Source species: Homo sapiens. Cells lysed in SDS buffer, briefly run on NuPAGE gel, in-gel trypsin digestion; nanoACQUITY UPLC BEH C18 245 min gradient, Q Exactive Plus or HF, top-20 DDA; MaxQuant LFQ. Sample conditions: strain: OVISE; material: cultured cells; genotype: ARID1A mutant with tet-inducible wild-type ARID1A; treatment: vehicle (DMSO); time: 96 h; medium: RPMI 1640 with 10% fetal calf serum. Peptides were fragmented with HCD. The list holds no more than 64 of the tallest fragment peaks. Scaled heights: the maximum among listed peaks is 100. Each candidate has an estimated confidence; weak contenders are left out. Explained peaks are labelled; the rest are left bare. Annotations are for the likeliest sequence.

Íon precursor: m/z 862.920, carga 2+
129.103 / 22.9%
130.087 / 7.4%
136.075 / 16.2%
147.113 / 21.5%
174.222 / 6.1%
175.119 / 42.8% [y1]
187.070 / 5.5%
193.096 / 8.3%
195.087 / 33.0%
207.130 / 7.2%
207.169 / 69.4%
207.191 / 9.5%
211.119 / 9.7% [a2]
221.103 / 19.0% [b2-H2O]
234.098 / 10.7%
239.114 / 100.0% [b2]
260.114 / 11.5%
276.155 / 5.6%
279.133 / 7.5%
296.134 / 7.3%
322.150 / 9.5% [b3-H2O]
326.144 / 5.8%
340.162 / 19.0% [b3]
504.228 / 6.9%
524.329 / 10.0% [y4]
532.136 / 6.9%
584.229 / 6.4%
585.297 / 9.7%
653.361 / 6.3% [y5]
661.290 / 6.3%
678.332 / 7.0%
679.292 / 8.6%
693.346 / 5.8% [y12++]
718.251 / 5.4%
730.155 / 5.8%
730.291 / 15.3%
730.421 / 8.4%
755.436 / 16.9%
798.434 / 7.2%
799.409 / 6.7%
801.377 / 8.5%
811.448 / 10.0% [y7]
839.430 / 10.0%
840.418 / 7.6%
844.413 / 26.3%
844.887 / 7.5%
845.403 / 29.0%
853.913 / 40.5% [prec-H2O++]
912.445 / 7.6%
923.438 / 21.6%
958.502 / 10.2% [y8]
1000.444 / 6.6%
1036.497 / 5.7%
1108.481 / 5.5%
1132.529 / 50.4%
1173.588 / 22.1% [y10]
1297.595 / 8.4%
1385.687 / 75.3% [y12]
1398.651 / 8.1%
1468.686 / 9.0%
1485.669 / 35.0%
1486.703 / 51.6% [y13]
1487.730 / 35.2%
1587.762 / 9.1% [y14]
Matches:
1) HTTPDSQFGTEHVLR (near certain, 99%)
Modifications: none; Chemical formula: C74H113N23O25; Monoisotopic mass: 1723.8278 Da; Share of listed intensity explained: 40%; Backbone bonds with an ion: 9 of 14; Protein: Extended synaptotagmin-1 (ESYT1, Q9BSJ8); Residues: 636-650; Observed mass: 1723.825 Da; Order not shown by the fragments: P4-D5, S6-Q7, G9-T10, H12-L14